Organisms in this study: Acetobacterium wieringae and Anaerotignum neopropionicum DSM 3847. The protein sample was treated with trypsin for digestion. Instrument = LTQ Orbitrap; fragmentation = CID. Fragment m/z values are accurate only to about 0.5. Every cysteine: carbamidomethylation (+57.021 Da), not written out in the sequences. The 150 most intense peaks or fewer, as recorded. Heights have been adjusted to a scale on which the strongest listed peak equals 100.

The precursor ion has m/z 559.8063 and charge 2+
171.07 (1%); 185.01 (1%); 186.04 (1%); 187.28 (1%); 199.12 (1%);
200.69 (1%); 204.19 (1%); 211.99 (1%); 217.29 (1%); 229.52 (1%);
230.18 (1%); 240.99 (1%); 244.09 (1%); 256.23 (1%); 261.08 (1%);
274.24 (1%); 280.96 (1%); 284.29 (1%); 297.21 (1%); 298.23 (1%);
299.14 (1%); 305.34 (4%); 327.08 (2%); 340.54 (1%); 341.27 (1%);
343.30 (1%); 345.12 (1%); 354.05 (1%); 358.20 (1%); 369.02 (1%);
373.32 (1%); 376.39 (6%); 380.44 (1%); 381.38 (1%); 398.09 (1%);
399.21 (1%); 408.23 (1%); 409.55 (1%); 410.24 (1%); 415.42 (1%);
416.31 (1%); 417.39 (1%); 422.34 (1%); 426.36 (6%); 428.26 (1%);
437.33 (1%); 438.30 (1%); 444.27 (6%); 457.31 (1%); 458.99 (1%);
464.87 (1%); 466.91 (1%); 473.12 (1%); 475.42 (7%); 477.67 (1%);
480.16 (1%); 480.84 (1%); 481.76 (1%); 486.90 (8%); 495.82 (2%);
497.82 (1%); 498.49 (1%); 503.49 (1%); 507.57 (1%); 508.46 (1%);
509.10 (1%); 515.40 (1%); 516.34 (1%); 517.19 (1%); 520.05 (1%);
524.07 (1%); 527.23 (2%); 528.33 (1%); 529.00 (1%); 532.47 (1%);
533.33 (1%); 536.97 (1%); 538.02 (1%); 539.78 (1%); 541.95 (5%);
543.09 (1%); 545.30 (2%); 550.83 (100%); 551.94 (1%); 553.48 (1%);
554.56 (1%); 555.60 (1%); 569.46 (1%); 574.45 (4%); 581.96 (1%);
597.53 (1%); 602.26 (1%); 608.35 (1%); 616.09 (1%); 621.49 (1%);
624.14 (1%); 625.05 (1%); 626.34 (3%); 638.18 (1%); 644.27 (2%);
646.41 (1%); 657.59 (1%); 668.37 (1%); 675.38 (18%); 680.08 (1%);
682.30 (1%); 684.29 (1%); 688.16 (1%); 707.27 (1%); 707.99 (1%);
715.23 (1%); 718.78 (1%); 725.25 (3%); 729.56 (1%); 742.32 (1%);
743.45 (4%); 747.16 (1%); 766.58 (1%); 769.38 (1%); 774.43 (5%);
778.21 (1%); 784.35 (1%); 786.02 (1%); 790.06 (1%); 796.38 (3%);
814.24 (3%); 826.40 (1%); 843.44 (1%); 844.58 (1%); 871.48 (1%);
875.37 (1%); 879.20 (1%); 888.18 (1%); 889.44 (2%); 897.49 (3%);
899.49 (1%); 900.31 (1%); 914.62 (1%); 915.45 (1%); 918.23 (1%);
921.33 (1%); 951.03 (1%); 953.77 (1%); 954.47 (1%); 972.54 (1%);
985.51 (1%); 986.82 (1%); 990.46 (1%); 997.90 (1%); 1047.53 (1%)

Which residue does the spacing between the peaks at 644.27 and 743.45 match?
The residue matching the gap of 99.18 is valine (V), residue mass 99.07.

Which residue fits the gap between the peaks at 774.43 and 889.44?
gap=115.01; residue=aspartate (D); residue mass=115.03

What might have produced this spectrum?
AGTDVTVVATGK, 0.99

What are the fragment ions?
m/z 305.34: y3
m/z 376.39: y4
m/z 475.42: y5
m/z 574.45: y6
m/z 675.38: y7
m/z 774.43: y8
m/z 889.44: y9
m/z 495.82: y10^2
m/z 444.27: b5
m/z 644.27: b7
m/z 743.45: b8
m/z 486.90: y10-H2O^2
m/z 327.08: b4-H2O
m/z 426.36: b5-H2O
m/z 527.23: b6-H2O
m/z 626.34: b7-H2O
m/z 725.25: b8-H2O
m/z 796.38: b9-H2O
m/z 897.49: b10-H2O
m/z 550.83: p-H2O^2
m/z 528.33: b6-H2O isotope

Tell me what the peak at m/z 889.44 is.
Ion: y9. m/z: 889.44. Corresponds to the last 9 residues (DVTVVATGK), charge 1+.

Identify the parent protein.
Alpha-ketoacid dehydrogenase subunit beta (LNN31_00825, A0ABY6HGK6, Acetobacterium wieringae), residues 200 to 211; number of other genes with the same peptide: 1.

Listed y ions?
y3, y4, y5, y6, y7, y8, y9 and y10.

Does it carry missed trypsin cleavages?
None were missed.